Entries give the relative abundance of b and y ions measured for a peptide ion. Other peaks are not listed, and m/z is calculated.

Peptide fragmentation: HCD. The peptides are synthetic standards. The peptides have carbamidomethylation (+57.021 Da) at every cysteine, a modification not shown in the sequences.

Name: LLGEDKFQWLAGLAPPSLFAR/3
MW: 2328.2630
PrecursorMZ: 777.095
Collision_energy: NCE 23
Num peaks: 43
175.119 4 y1
227.175 51 b2
246.156 4 y2
284.197 7 b3
345.700 8 y6²⁺
393.224 7 y3
394.227 667 y7²⁺
413.239 17 b4
429.745 69 y8²⁺
466.248 3 b8²⁺
486.287 7 y9²⁺
506.309 2 y4
514.798 9 y10²⁺
528.266 15 b5
550.317 14 y11²⁺
559.287 79 b9²⁺
615.830 113 b10²⁺
651.348 131 b11²⁺
656.361 13 b6
679.859 438 b12²⁺
690.393 46 y6
699.898 4 y13²⁺
736.401 245 b13²⁺
763.928 22 y14²⁺
771.919 259 b14²⁺
787.446 999 y7
803.430 8 b7
820.446 5 b15²⁺
858.483 195 y8
931.488 22 b8
959.023 1 y17²⁺
971.567 23 y9
1023.544 1 y18²⁺
1028.589 86 y10
1052.055 18 y19²⁺
1099.626 50 y11
1117.568 26 b9
1212.710 4 y12
1230.652 21 b10
1301.689 14 b11
1358.710 22 b12
1471.794 8 b13
1542.832 29 b14

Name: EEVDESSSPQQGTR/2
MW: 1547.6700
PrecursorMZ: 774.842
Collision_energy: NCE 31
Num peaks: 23
175.119 55 y1
259.092 665 b2
276.167 41 y2
333.188 220 y3
358.161 101 b3
387.199 20 y7²⁺
461.247 137 y4
473.188 98 b4
538.752 20 y10²⁺
589.305 53 y5
602.230 74 b5
645.800 12 y12²⁺
686.358 999 y6
689.262 45 b6
773.390 482 y7
860.422 593 y8
863.326 28 b8
947.454 830 y9
960.379 25 b9
1076.497 290 y10
1191.524 560 y11
1273.518 30 b12
1290.592 193 y12

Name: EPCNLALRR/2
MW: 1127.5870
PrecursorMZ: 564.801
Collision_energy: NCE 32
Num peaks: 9
175.119 173 y1
371.738 8 y6²⁺
451.753 49 y7²⁺
500.279 999 y8²⁺
515.341 31 y4
742.468 15 y6
902.499 14 y7
954.483 65 b8
999.552 14 y8

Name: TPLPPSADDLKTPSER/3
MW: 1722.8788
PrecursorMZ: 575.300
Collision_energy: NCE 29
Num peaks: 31
175.119 26 y1
199.108 106 b2
244.627 7 y4²⁺
295.151 7 y5²⁺
312.192 107 b3
359.198 14 y6²⁺
391.194 4 y3
409.245 13 b4
415.740 50 y7²⁺
473.254 12 y8²⁺
488.246 83 y4
506.297 10 b5
566.286 21 y10²⁺
568.303 4 b11²⁺
589.294 93 y5
609.802 22 y11²⁺
658.328 237 y12²⁺
706.854 999 y13²⁺
717.389 28 y6
763.396 96 y14²⁺
779.393 9 b8
811.923 7 y15²⁺
830.473 14 y7
894.420 29 b9
945.500 10 y8
1007.504 10 b10
1060.527 8 y9
1131.564 6 y10
1135.599 3 b11
1218.596 10 y11
1315.649 25 y12